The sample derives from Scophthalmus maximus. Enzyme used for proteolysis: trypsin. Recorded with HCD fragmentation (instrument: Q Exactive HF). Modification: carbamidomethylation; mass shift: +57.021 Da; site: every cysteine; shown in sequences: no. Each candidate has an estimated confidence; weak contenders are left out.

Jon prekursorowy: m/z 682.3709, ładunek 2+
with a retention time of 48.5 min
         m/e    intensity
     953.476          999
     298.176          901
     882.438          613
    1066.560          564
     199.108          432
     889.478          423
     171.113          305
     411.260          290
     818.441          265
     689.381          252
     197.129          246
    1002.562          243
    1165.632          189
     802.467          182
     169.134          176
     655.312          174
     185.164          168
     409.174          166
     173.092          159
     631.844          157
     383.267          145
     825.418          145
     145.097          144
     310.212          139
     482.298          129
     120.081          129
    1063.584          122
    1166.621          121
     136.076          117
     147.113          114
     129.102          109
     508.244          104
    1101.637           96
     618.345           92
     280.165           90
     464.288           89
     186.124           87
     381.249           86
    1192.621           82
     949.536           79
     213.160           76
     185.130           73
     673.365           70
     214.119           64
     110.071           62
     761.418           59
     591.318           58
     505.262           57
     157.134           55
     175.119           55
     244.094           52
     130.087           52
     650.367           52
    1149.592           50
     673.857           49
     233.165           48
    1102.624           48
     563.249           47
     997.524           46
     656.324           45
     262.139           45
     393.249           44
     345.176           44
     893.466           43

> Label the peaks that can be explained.
147.11 -> y_1 +K | 262.14 -> y_2 +D | 409.17 -> y_3 +M[+15.9949] | 508.24 -> y_4 +V | 655.31 -> y_5 +F | 825.42 -> y_7 +GI | 882.44 -> y_8 +G | 953.48 -> y_9 +A | 1066.56 -> y_10 +I | 1165.63 -> y_11 +V | 631.84 -> y_12^2+ +P | 199.11 -> b_2 +TP | 298.18 -> b_3 +V | 411.26 -> b_4 +I | 482.30 -> b_5 +A | 129.10 -> y_1-H2O | 130.09 -> y_1-NH3 | 345.18 -> y_3-CH4SO | 591.32 -> y_5-CH4SO | 761.42 -> y_7-CH4SO | 818.44 -> y_8-CH4SO | 889.48 -> y_9-CH4SO | 1002.56 -> y_10-CH4SO | 1101.64 -> y_11-CH4SO | 280.17 -> b_3-H2O | 393.25 -> b_4-H2O | 464.29 -> b_5-H2O | 171.11 -> a_2 | 383.27 -> a_4 | 650.37 -> precursor-CH4SO^2+ | 673.37 -> precursor-H2O^2+ | 673.86 -> precursor-NH3^2+ | 157.13 -> internal IA-CO | 169.13 -> internal PV-CO | 185.13 -> internal IA | 185.16 -> internal VI-CO | 197.13 -> internal PV | 213.16 -> internal VI | 310.21 -> internal PVI | 381.25 -> internal PVIA | 120.08 -> immonium F

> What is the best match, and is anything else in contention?
TPVIAGGIFVM[+15.9949]DK
ID confidence: confident
Alternatives: none
Likely co-fragmented peptide: TAENFIALATGEK, 2+, precursor 682.86. Ions: 173.09 -> b_2 | 505.26 -> y_5 | 563.25 -> b_5 | 618.35 -> y_6 | 689.38 -> y_7 | 802.47 -> y_8 | 949.54 -> y_9 | 1063.58 -> y_10 | 1192.62 -> y_11